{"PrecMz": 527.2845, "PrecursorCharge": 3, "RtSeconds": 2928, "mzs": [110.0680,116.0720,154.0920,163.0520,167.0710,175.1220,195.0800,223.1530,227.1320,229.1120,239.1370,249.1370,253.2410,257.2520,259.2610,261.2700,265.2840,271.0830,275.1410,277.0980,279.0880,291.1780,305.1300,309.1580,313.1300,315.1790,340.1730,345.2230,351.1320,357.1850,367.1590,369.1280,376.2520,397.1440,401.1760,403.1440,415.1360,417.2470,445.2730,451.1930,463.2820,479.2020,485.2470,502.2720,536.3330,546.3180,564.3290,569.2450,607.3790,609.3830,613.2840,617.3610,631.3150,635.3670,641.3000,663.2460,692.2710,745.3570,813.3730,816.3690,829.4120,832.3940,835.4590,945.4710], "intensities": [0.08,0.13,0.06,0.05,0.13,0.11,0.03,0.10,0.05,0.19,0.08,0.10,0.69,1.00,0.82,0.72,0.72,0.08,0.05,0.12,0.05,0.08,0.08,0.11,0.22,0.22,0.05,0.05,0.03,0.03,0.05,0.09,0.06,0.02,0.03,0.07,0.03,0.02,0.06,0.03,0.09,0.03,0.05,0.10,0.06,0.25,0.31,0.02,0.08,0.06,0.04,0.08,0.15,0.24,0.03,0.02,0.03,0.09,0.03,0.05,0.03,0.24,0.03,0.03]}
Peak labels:
y3-NH3 357.1850
b1 376.2520
b2-H2O 445.2730
b2 463.2820
y4-NH3 485.2470
y4 502.2720
a3 536.3330
b3-H2O 546.3180
b3 564.3290
b4-H2O 617.3610
y5 631.3150
b4 635.3670
y6 745.3570
y7 832.3940
y8 945.4710
Possible identities:
1) [TMTpro]-ASTALSNEQQAR, probability 0.99
Modifications: a TMTpro tag on the N-terminus
Formula: C58[13C]7H111N19[15N]2O24
Calculated mass: 1578.8286 Da
Mass error: +1.9 ppm
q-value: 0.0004
Measured neutral mass: 1578.832 Da
Order not shown by the fragments: Q9-R12

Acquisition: The sample comes from Cricetulus griseus. Sample details: run type: fraction series; strain: CHO-K1 GS; material: cells; extract: tryptic peptides, high pH reversed-phase fraction; fraction: fraction 1. Proteolytic enzyme: trypsin. Acquired on timsTOF Pro.